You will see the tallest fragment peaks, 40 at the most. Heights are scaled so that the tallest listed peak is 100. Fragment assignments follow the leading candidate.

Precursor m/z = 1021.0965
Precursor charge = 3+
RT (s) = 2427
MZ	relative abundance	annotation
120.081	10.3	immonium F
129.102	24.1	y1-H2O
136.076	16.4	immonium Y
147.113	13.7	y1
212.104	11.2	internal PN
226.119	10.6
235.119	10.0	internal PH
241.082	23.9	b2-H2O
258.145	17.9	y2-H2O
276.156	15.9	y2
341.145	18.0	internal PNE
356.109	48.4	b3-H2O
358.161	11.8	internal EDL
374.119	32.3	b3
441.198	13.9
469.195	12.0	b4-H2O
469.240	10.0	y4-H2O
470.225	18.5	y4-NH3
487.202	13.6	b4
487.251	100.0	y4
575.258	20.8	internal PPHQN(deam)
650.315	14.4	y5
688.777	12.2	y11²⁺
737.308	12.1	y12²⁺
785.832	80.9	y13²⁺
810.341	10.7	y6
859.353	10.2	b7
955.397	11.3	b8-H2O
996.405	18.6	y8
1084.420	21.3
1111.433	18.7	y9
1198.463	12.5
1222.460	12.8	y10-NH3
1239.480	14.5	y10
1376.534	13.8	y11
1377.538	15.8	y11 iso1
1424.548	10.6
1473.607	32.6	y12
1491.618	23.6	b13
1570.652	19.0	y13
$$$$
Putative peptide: EEDLEDKNNFGAEPPHQN(deam)GEC(cam)YPNEK - very high, 99%
Calculated monoisotopic mass: 3060.2679 Da
Share of listed intensity explained: 92%
Bonds covered: 14 of 25
Protein: Heat shock protein 105 kDa (HSPH1, Q92598)
Location: 825-850
Species: Homo sapiens
Precursor neutral mass: 3060.268 Da
Order not fixed by the main ion series: E1-D3, E5-K7, N8-E13, G19-E20, P23-N24

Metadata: The sample material stems from Homo sapiens. Recorded for this sample: clinical group: histologically normal; time: adult; material: testis; extract: basic reversed-phase peptide fractionation; method: basic reversed-phase fractionation, LTQ Orbitrap Elite; fraction: 11. The sample was digested using trypsin. Fragmentation technique: HCD.